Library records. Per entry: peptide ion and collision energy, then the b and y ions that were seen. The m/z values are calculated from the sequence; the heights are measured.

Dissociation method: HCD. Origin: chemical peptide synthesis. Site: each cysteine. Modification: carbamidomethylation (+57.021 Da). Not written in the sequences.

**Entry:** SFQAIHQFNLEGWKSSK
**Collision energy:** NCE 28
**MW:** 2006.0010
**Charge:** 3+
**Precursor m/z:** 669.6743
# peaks
147.113,254[y1] 234.145,80[y2] 235.108,547[b2] 321.177,297[y3] 346.690,191[y6^2+] 363.166,282[b3] 411.211,62[y7^2+] 434.203,308[b4]
449.272,212[y4] 467.753,158[y8^2+] 537.262,217[b9^2+] 593.804,88[b10^2+] 662.338,72[y11^2+] 692.373,937[y6] 730.868,755[y12^2+] 787.410,410[y13^2+]
821.415,651[y7] 822.928,999[y14^2+] 886.958,934[y15^2+] 934.499,273[y8] 959.473,229[b8] 1048.542,171[y9] 1073.516,330[b9] 1186.600,71[b10]
1323.669,77[y11]

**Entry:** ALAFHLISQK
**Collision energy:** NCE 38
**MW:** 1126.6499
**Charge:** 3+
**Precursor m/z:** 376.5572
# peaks
147.113,697[y1] 185.128,331[b2] 275.171,174[y2] 362.203,999[y3] 363.219,458[y6^2+] 436.753,62[y7^2+] 475.287,579[y4] 588.372,538[y5]
725.430,172[y6]

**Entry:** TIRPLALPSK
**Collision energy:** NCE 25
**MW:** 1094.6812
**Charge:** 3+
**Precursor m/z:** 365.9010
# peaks
147.113,160[y1] 166.102,156[y3^2+] 186.124,21[b3^2+] 215.139,43[b2] 222.644,38[y4^2+] 234.145,242[y2] 234.650,21[b4^2+] 258.163,2[y5^2+]
291.192,37[b5^2+] 326.711,113[b6^2+] 331.198,999[y3] 363.231,15[y7^2+] 371.240,82[b3] 383.253,22[b7^2+] 431.779,1[b8^2+] 441.282,609[y8^2+]
444.282,133[y4] 468.293,18[b4] 497.824,400[y9^2+] 515.319,99[y5] 581.377,159[b5] 628.403,12[y6] 652.414,713[b6] 725.456,17[y7]
765.498,59[b7]

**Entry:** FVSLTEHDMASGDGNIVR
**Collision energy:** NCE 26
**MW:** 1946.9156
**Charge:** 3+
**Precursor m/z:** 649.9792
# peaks
175.119,32[y1] 247.144,141[b2] 334.176,31[b3] 558.336,62[y5] 673.363,29[y6] 700.815,39[y13^2+] 730.384,67[y7] 751.339,109[y14^2+]
807.881,58[y15^2+] 817.416,116[y8] 851.397,999[y16^2+] 888.453,66[y9] 900.931,87[y17^2+] 1019.494,25[y10] 1060.477,23[b9] 1134.521,38[y11]

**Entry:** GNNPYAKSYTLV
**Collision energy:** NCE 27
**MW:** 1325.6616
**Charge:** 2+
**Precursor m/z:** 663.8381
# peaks
118.086,221[y1] 172.072,460[b2] 231.170,687[y2] 286.115,290[b3] 332.218,70[y3] 383.167,66[b4] 521.284,494[y9^2+] 546.231,54[b5]
548.757,152[b10^2+] 578.306,210[y10^2+] 582.313,91[y5] 605.299,108[b11^2+] 617.268,154[b6] 710.408,188[y6] 745.363,56[b7] 781.445,261[y7]
832.395,64[b8] 944.509,205[y8] 995.458,153[b9] 1041.562,999[y9] 1096.506,541[b10] 1155.604,49[y10] 1209.590,138[b11]